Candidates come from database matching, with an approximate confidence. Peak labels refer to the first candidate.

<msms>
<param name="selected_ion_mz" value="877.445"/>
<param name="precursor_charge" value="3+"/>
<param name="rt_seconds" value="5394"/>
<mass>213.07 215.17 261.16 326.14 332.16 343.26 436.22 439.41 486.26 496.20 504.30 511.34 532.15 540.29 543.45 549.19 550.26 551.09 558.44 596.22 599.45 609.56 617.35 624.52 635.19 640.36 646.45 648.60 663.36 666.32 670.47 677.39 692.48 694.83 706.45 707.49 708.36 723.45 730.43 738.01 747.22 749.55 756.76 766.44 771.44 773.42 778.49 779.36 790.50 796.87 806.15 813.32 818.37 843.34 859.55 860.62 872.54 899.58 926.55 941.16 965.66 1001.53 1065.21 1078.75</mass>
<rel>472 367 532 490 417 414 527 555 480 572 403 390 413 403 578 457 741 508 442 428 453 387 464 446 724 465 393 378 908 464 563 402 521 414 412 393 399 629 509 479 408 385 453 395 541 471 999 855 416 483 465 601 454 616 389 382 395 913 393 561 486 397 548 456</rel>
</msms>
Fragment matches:
ion	m/z
y2+	261.16
y6+	723.45
y8+	965.66
y9+	1078.75
b5+	543.45
b8+	899.58
Likeliest peptide: IVDQSVQEYLTEFLELHPDILE, probability 80%
Observed mass: 2629.313 Da

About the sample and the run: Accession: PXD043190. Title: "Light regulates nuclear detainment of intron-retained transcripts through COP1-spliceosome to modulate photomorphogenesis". Sampled organism(s): Arabidopsis thaliana. Conditions of this sample: genotype: DCS4 overexpression (Flag tag); treatment: immunoprecipitation bait DCS4 (Flag tag). enzyme=trypsin. The peptide ions were fragmented by HCD; the mass spectrometer was Orbitrap Fusion. Fragments were measured at unit resolution, so match them within 0.5 m/z.